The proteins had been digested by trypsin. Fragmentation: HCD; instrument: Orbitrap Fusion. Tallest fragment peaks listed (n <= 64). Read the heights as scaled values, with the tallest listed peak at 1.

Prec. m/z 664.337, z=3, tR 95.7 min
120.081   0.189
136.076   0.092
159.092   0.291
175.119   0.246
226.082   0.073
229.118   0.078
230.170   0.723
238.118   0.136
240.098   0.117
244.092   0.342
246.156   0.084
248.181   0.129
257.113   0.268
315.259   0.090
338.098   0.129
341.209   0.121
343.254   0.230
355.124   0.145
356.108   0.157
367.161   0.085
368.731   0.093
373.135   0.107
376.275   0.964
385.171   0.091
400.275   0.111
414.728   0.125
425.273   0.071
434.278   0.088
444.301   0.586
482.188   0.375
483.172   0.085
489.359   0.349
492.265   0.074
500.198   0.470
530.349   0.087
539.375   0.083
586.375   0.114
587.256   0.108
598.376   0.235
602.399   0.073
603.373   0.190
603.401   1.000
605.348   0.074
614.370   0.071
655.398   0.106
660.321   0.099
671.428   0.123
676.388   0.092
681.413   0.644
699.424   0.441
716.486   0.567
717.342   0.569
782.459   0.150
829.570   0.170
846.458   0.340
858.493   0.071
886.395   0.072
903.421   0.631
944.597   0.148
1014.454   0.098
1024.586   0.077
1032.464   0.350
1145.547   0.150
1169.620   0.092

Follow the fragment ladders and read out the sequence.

Precursor neutral mass is 1989.989 Da (m/z 664.337, charge state 3+).

Take water plus a proton (19.018) as the start and read the y series from the C-terminus:
y1 175.119: +156.101 = R
y2 246.156: +71.037 = A
y 660.321: +414.165 = a gap, left open
y 717.342: +57.021 = G
y 903.421: +186.079 = W
y 1032.464: +129.043 = E
y 1145.547: +113.083 = L/I
From the last y ion to the whole peptide (MH+): 845.45 = a gap, left open

b-ion series, N-terminus onward, starting at 1.007 (a proton):
b1 343.254: +342.247 = L/I with the terminal +229.16
b2 444.301: +101.047 = T
b4 598.376: +154.075 = maybe G + P; order not shown
b5 699.424: +101.048 = T
b6 846.458: +147.034 = M(+15.99)

Putting the steps together: [+229.1629]-LT[gap 154.075]TM[+15.9949]LEWG[gap 414.165]AR. This is not a full sequence. Leu and Ile weigh the same, so both are written L.

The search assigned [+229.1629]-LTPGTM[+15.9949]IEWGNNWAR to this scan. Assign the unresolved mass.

PG accounts for the 154.075 gap (calc. 154.074).
NNW accounts for the 414.165 gap (calc. 414.165).
Its calculated mass is 1989.993 Da, and the precursor gives 1989.989.

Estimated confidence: 99%
Marked peaks:
| m/z | ion |
|---|---|
| 159.092 | immonium W |
| 175.119 | y1 |
| 230.170 | tag ion |
| 246.156 | y2 |
| 315.259 | a1 |
| 343.254 | b1 |
| 444.301 | b2 |
| 598.376 | b4 |
| 660.321 | y5 |
| 671.428 | a5 |
| 681.413 | b5-H2O |
| 699.424 | b5 |
| 717.342 | y6 |
| 782.459 | b6-CH4SO |
| 846.458 | b6 |
| 886.395 | y7-NH3 |
| 903.421 | y7 |
| 1014.454 | y8-H2O |
| 1024.586 | b8-CH4SO |
| 1032.464 | y8 |
| 1145.547 | y9 |